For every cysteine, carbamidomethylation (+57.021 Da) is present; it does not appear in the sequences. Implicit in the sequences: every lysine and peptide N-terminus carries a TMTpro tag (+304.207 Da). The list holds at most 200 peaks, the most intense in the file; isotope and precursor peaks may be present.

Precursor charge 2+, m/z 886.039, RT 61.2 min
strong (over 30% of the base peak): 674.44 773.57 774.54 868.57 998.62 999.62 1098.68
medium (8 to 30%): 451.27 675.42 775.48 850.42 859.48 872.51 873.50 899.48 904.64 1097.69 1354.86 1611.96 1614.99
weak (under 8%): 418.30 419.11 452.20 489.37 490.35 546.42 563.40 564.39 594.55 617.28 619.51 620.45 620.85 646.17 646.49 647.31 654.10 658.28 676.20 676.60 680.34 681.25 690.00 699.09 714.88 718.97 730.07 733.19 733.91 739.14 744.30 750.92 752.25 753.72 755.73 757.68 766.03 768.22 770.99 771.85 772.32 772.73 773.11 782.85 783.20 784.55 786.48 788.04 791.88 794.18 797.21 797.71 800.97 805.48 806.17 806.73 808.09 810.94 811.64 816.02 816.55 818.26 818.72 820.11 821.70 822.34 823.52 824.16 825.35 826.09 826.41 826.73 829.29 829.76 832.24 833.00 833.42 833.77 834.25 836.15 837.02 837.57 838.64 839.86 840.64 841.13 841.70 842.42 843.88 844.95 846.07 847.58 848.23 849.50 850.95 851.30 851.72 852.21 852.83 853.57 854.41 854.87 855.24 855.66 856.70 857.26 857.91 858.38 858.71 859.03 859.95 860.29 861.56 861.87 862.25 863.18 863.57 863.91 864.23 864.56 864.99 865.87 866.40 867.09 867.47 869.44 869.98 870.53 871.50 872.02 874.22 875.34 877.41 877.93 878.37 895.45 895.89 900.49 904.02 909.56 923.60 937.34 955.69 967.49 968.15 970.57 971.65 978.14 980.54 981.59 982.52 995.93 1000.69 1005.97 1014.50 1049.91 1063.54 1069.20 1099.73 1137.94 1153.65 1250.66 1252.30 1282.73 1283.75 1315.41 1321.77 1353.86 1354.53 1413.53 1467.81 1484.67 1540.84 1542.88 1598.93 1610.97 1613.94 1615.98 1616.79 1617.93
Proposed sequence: LAGQPQVPGPAK (prob. 0.99)
Modified residues: only the fixed ones | Formula: C68[13C]14H137N17[15N]4O21 | Calculated mass: 1770.0649 Da | Share of listed intensity explained: 29% | Backbone bonds with an ion: 8 of 11 | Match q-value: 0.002 | Protein match: CHAD domain-containing protein (KY5_3807, A0A291QBJ0) | Protein positions: 120-131 | Protein's organism: Streptomyces formicae | Neutral mass: 1770.063 Da | Stretches of unproven order: P5-Q6, P8-G9, P10-A11
Matched peaks: 418.30: b1 | 419.11: b1 iso1 | 451.27: y1 | 452.20: y1 iso1 | 489.37: b2 | 490.35: b2 iso1 | 546.42: b3 | 619.51: y3 | 620.45: y3 iso1 | 646.49: a4 | 674.44: b4 | 675.42: b4 iso1 | 773.57: y5 | 872.51: y6 | 899.48: b6 | 981.59: b7-NH3 | 982.52: b7-NH3 iso1 | 998.62: b7 | 1097.69: y8 | 1353.86: y11

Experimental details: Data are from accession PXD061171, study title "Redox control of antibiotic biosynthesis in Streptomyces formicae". Taxon: Streptomyces formicae. Conditions of this sample: material: whole-cell biomass; medium: SFM agar; time: 5 days growth. Protease: trypsin. The spectra come from Orbitrap Eclipse, and fragmentation was by CID. Low-resolution MS/MS; allow 0.5 m/z on fragment masses.